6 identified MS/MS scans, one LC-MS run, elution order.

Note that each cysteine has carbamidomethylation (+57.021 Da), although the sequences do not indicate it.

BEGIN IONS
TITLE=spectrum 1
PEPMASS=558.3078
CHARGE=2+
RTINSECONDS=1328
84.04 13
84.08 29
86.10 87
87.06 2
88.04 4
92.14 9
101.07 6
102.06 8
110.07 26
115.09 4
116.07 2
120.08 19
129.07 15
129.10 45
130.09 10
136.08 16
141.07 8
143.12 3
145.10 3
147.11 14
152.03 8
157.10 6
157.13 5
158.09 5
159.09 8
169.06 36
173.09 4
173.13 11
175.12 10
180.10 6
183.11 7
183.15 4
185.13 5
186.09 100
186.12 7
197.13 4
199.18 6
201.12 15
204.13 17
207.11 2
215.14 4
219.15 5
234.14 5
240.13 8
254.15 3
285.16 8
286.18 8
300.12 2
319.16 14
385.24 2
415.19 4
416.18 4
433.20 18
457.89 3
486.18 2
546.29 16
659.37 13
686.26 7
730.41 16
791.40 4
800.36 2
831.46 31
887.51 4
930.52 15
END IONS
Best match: GQVTALLNN[Deamidated]GK
Posterior probability: 99%
Could also be: none
PTMs: deamidation on N9
Monoisotopic mass: 1114.5982 Da
Fragment annotation: 186.09: b2 | 86.10: imm. L/I | 129.10: y1-H2O | 169.06: b2-NH3 | 831.46: y8 | 84.08: imm. K-NH3 | 433.20: y4 | 204.13: y2 | 546.29: y5 | 730.41: y7 | 201.12: internal VT | 930.52: y9 | 147.11: y1 | 319.16: y3 | 84.04: imm. Q-NH3 | 659.37: y6 | 173.13: internal VT-CO | 130.09: y1-NH3 | 285.16: b3 | 286.18: internal TAL | 186.12: y2-H2O | 183.11: internal VT-H2O | 101.07: imm. Q | 157.13: internal AL-CO | 158.09: a2 | 185.13: internal AL | 173.09: internal TA | 416.18: y4-NH3 | 415.19: y4-H2O | 145.10: internal TA-CO | 385.24: internal VTAL | 87.06: imm. N

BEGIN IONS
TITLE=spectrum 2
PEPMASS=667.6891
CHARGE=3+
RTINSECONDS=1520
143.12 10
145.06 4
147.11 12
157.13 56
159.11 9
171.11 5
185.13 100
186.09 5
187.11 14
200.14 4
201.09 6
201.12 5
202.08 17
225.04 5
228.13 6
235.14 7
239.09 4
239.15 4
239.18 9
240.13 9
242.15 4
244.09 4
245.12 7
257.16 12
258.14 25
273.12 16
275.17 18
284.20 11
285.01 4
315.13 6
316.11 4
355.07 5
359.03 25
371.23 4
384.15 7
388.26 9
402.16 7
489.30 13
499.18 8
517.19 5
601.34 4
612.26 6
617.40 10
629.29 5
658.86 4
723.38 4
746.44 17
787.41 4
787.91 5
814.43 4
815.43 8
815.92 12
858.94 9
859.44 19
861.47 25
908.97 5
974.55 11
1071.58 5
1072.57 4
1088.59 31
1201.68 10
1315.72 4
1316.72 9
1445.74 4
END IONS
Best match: LAVSGGAEN[Deamidated]INLDEKTIQK
Posterior probability: 98%
Could also be: none
PTMs: deamidation on N9
Monoisotopic mass: 2000.0426 Da
Fragment annotation: 185.13: b2 | 157.13: a2 | 1088.59: y9 | 258.14: y2-NH3 | 861.47: y7 | 859.44: y16^2 | 275.17: y2 | 202.08: internal SGG | 746.44: y6 | 273.12: internal SGGA | 187.11: internal VS | 489.30: y4 | 147.11: y1 | 257.16: y2-H2O | 815.92: y15^2 | 284.20: b3 | 974.55: y8 | 1201.68: y10 | 143.12: internal AV-CO | 617.40: y5 | 1316.72: y11 | 159.11: internal VS-CO | 388.26: y3 | 315.13: internal GGAE | 228.13: internal IN | 201.09: internal AE | 787.91: y14^2 isotope | 908.97: y17^2 | 186.09: internal GGA | 171.11: internal AV | 145.06: internal SG | 723.38: y12^2 | 316.11: internal AEN[Deamidated] | 371.23: b4 | 658.86: y11^2 | 601.34: y10^2 | 787.41: y14^2 | 1445.74: y12 | 200.14: internal IN-CO | 242.15: internal IQ

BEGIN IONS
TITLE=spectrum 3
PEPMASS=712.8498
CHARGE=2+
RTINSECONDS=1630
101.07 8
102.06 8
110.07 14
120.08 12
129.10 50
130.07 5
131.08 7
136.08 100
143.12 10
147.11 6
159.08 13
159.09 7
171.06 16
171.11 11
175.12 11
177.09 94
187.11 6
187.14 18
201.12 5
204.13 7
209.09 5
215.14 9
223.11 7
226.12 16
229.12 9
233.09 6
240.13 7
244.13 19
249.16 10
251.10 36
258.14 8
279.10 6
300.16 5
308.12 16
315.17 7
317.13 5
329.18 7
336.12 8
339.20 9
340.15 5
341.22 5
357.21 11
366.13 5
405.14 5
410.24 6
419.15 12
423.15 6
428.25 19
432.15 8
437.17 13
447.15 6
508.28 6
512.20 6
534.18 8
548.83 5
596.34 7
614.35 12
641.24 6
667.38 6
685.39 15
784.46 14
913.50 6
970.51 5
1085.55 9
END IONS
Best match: DKIASVAVEGN[Deamidated]YSA
Posterior probability: 99%
Could also be: none
PTMs: deamidation on N11
Monoisotopic mass: 1423.6831 Da
Fragment annotation: 136.08: imm. Y | 177.09: y2 | 251.10: internal YS | 428.25: b4 | 244.13: b2 | 226.12: b2-H2O | 685.39: b7 | 784.46: b8 | 159.08: y2-H2O | 437.17: y4-H2O | 614.35: b6 | 357.21: b3 | 171.11: internal VA | 143.12: internal VA-CO | 1085.55: b11 | 339.20: b3-H2O | 229.12: internal VE | 258.14: internal ASV | 102.06: imm. E | 336.12: internal GN[Deamidated]Y | 329.18: internal ASVA | 240.13: internal ASV-H2O | 223.11: internal YS-CO | 596.34: b6-H2O | 233.09: internal YS-H2O | 913.50: b9 | 641.24: y6 | 187.11: internal SV | 279.10: internal N[Deamidated]Y | 410.24: b4-H2O | 667.38: b7-H2O | 423.15: internal GN[Deamidated]YS | 512.20: y5 | 970.51: b10 | 366.13: internal N[Deamidated]YS | 340.15: y3 | 300.16: internal AVE | 201.12: internal VE-CO

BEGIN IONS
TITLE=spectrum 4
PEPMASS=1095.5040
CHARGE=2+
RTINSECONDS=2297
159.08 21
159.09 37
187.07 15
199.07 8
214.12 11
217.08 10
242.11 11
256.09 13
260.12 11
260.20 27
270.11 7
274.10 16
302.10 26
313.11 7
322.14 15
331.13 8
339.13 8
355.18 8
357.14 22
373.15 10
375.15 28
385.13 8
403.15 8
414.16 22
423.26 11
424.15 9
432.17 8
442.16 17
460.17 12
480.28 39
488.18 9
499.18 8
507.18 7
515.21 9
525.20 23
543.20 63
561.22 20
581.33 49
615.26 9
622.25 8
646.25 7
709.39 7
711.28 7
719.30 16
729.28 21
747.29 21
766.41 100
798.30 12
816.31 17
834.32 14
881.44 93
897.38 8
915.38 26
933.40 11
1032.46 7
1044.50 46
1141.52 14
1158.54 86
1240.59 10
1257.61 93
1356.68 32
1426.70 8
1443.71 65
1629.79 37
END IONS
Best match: TGTDGEWSVVNYN[Deamidated]GQTGYIK
Posterior probability: 99%
Could also be: none
PTMs: deamidation on N13
Monoisotopic mass: 2188.9913 Da
Fragment annotation: 766.41: y7 | 881.44: y8 | 1257.61: y11 | 1158.54: y10 | 1443.71: y13 | 543.20: b6-H2O | 581.33: y5 | 1044.50: y9 | 480.28: y4 | 1629.79: y14 | 159.09: imm. W | 1356.68: y12 | 375.15: b4 | 260.20: y2 | 915.38: b9-H2O | 302.10: internal DGE | 414.16: b5-H2O | 357.14: b4-H2O | 159.08: b2 | 747.29: b7 | 729.28: b7-H2O | 561.22: b6 | 816.31: b8-H2O | 274.10: internal GTD | 719.30: a7 | 187.07: internal GE | 322.14: internal TGY | 834.32: b8 | 1141.52: y10-NH3 | 256.09: internal GTD-H2O | 242.11: b3-H2O | 260.12: b3 | 933.40: b9 | 214.12: internal VN | 423.26: y3 | 373.15: internal GEW | 217.08: internal TD | 1240.59: y11-NH3 | 488.18: internal DGEW | 403.15: internal TDGE | 331.13: internal GTDG | 432.17: b5 | 199.07: internal TD-H2O | 1032.46: b10 | 709.39: y6

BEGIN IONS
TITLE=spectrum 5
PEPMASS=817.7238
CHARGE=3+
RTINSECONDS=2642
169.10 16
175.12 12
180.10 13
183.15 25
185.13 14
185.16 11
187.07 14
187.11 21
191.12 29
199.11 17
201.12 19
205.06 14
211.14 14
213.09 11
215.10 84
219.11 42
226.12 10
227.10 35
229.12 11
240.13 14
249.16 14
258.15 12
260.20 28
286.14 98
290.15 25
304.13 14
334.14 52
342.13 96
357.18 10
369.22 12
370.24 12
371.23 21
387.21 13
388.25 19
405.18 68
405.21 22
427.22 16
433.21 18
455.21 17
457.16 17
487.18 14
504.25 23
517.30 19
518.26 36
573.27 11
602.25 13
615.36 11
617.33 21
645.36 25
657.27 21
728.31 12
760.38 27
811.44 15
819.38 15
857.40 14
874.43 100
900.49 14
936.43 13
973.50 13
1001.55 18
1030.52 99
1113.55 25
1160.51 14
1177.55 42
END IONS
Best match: VDAFALSDPEDIM[Oxidation]GVNDQEQLK via the M+1 peak
Posterior probability: 99%
Could also be: none
PTMs: oxidation on M13
Monoisotopic mass: 2449.1319 Da
Fragment annotation: 874.43: y7 | 1030.52: y9 | 286.14: b3 | 342.13: internal DPE | 215.10: b2 | 405.18: internal DAFA | 334.14: internal DAF | 219.11: internal AF | 1177.55: y10 | 227.10: internal PE | 191.12: internal AF-CO | 260.20: y2 | 760.38: y6 | 1113.55: y10-CH4SO | 290.15: internal AFA | 645.36: y5 | 504.25: b5 | 405.21: a4 | 187.11: a2 | 371.23: y3-NH3 | 617.33: b6 | 517.30: y4 | 388.25: y3 | 201.12: internal LS | 433.21: b4 | 457.16: internal DPED | 455.21: internal PEDI | 199.11: internal PE-CO | 819.38: b8 | 187.07: internal DA | 304.13: internal M[Oxidation]GV | 185.13: internal AL | 205.06: internal M[Oxidation]G | 487.18: internal NDQE | 1160.51: b11 | 857.40: y7-NH3 | 973.50: y8 | 602.25: internal PEDIM[Oxidation] | 258.15: a3 | 370.24: y3-H2O | 213.09: internal DP | 229.12: internal DI

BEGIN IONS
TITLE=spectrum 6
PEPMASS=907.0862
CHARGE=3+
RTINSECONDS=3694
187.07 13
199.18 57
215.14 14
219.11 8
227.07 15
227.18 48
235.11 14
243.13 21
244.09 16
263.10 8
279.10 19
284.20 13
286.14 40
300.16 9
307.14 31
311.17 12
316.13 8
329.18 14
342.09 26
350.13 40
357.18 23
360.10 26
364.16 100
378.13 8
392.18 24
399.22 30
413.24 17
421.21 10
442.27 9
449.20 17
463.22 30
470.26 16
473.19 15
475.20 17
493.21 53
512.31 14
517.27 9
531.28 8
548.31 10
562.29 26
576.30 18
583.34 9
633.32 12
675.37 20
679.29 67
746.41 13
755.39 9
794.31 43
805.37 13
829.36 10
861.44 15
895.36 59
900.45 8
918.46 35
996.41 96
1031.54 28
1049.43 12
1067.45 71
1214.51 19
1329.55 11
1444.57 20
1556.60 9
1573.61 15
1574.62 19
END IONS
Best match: ILYDAVADGLIEDDFATTDWEGCK via the M+2 peak
Posterior probability: 99%
Could also be: none
PTMs: only the fixed ones
Monoisotopic mass: 2716.2214 Da
Fragment annotation: 364.16: y3 | 996.41: y8 | 1067.45: y9 | 679.29: y5 | 895.36: y7 | 199.18: a2 | 493.21: y4 | 227.18: b2 | 794.31: y6 | 286.14: internal DAV | 350.13: internal YDA | 918.46: b9 | 307.14: y2 | 399.22: internal DGLI | 463.22: internal LYDA | 1031.54: b10 | 342.09: internal EDD-H2O | 360.10: internal EDD | 392.18: internal LYD | 357.18: internal DAVA | 243.13: internal IE | 1444.57: y12 | 675.37: b6 | 279.10: internal YD | 1574.62: y13 isotope | 1214.51: y10 | 576.30: b5 | 475.20: y4-H2O | 449.20: internal YDAV | 413.24: internal GLIE | 244.09: internal ADG | 861.44: b8 | 1573.61: y13 | 473.19: internal IEDD | 235.11: internal DF-CO | 215.14: internal IE-CO | 187.07: internal DA | 746.41: b7 | 284.20: internal GLI | 1049.43: y9-H2O | 1329.55: y11 | 548.31: a5 | 421.21: internal FATT | 1556.60: y13-NH3 | 316.13: internal WE | 263.10: internal DF | 219.11: internal FA | 378.13: internal DDF | 900.45: b9-H2O

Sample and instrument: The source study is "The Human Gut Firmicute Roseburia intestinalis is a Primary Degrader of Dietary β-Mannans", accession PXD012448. The specimen is from Roseburia intestinalis L1-82. Mid-exponential cultures; bead-beating lysis, TCA precipitation, SDS-PAGE cut into five slices, in-gel tryptic digestion, C18 ZipTip desalting; nanoLC-MS/MS on Q Exactive; MaxQuant label-free quantification. The sample: strain: L1-82; genome: PRJNA30005; medium: YCFA with 0.5% acetylated galactoglucomannan; time: mid-exponential phase. Peptides were generated by digestion with trypsin. Fragment spectra were generated by HCD and measured on Q Exactive.